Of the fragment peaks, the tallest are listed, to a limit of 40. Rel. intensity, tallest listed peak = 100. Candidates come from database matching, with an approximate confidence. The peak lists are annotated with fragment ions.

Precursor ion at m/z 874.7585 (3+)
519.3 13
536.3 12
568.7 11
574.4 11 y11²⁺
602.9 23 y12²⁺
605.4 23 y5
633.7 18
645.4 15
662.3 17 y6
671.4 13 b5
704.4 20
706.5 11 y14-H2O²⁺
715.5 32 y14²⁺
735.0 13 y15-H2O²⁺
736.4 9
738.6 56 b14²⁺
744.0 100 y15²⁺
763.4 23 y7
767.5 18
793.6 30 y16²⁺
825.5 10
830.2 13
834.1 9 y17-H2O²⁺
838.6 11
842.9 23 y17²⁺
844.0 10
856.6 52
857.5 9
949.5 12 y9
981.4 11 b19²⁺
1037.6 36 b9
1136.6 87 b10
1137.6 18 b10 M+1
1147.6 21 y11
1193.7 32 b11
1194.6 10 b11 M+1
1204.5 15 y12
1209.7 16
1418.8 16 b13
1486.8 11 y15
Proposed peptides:
1. [+229.1629]-TGP[+15.9949]P[+15.9949]GPP[+15.9949]GVVGPQGPTGETGPM[+15.9949]GER	less likely, 25%
2. [+229.1629]-TGP[+15.9949]P[+15.9949]GPP[+15.9949]GVVGPQGPTGETGP[+15.9949]MGER	less likely, 10%
3. something else	more likely than not, 65%

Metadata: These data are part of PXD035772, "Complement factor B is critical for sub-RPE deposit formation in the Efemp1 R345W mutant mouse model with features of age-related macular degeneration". The sample was obtained from Mus musculus. The peptides come from proteins digested with trypsin. Fragmentation was carried out by CID, with Orbitrap Fusion Lumos as the instrument. Fragments were measured at unit resolution, so match them within 0.5 m/z.